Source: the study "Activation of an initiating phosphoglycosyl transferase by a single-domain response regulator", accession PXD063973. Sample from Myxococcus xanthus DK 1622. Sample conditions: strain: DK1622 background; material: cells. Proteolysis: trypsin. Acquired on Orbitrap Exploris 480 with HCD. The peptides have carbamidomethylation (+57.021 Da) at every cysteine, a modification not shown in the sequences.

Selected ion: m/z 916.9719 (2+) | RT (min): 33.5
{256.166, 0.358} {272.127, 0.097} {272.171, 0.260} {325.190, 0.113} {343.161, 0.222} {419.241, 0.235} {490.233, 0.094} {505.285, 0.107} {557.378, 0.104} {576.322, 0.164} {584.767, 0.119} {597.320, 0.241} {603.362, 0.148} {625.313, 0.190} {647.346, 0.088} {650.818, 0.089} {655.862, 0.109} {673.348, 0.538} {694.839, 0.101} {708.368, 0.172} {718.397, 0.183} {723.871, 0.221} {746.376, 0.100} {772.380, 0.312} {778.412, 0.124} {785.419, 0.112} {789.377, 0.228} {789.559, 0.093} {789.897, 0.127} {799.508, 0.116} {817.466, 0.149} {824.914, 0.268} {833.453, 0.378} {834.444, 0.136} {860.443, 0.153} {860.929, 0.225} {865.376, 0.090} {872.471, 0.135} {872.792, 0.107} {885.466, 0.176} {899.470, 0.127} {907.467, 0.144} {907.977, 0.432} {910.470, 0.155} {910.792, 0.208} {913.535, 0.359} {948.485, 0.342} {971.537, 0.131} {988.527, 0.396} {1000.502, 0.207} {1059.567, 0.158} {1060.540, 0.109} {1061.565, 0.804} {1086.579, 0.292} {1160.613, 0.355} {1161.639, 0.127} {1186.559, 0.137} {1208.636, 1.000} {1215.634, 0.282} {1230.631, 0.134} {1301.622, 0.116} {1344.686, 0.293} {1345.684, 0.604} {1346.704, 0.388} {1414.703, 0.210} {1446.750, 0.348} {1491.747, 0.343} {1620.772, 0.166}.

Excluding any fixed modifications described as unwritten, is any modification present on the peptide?
No modifications to list.

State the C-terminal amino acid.
Arginine, R.

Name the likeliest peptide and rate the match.
IAAMTHFLDTEALFPR, 0.99

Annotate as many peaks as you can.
{"y(10)": 1208.636, "y(9)": 1061.565, "y(11)": 1345.684, "y(11)++": 673.348, "prec-H2O++": 907.977, "y(7)": 833.453, "b(3)": 256.166, "y(12)": 1446.750, "y(8)": 948.485, "b(7)": 772.380, "y(14)++": 824.914, "y(2)": 272.171, "a(6)": 597.320, "y(3)": 419.241, "y(12)++": 723.871, "b(13)": 1414.703, "b(9)": 1000.502, "b(6)": 625.313, "b(8)": 885.466, "y(15)++": 860.443, "y(5)": 603.362, "b(12)": 1301.622}

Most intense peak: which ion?
That's y(10) at m/z 1208.636, in other words the last 10 residues (FLDTEALFPR), charge 1+.

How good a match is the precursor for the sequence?
Computed m/z 916.9718, giving +0.1 ppm error.

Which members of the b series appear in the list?
b3, b6, b7, b8, b9, b12 and b13.

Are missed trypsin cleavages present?
No site was missed.